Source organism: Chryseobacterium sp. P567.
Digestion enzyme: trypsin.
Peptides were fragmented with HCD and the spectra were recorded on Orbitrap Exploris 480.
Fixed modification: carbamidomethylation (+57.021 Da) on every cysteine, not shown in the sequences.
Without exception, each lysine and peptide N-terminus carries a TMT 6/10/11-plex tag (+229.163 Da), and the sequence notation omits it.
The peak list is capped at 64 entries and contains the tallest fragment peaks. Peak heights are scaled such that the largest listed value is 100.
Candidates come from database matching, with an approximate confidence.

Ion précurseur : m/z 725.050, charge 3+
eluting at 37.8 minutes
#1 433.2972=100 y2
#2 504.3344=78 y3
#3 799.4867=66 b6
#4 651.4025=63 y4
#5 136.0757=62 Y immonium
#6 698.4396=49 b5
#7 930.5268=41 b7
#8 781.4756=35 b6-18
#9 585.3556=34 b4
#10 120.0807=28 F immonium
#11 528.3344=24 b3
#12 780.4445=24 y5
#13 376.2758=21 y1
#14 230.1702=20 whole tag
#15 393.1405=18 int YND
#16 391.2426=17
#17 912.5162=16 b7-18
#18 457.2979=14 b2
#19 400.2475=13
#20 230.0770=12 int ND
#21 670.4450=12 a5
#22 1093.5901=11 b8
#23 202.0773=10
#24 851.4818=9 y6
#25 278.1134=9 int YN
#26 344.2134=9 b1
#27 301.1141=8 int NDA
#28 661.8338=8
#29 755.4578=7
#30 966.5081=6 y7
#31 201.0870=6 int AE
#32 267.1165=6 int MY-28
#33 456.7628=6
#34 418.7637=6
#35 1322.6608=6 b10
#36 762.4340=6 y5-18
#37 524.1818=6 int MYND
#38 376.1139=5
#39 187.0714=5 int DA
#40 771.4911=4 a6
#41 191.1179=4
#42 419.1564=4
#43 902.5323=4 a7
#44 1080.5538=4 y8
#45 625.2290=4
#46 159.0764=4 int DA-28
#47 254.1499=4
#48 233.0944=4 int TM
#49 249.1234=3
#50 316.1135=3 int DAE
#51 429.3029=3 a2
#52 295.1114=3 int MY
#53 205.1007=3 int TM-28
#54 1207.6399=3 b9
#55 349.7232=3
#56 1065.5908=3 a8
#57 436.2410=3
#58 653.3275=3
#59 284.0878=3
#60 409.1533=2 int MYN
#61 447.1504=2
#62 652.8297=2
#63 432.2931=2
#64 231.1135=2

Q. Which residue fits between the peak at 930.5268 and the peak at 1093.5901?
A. A gap of 163.0633 fits tyrosine (Y), residue mass 163.0633.

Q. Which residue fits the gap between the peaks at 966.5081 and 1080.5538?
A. The interval measures 114.0457 and matches asparagine (N), residue mass 114.0429.

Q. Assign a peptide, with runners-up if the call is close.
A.
1) NLAGLTMYNDAEFAGK - confident, 99%

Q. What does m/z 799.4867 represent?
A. That peak, m/z 799.4867, is b6: the first 6 residues (NLAGLT), charge 1+.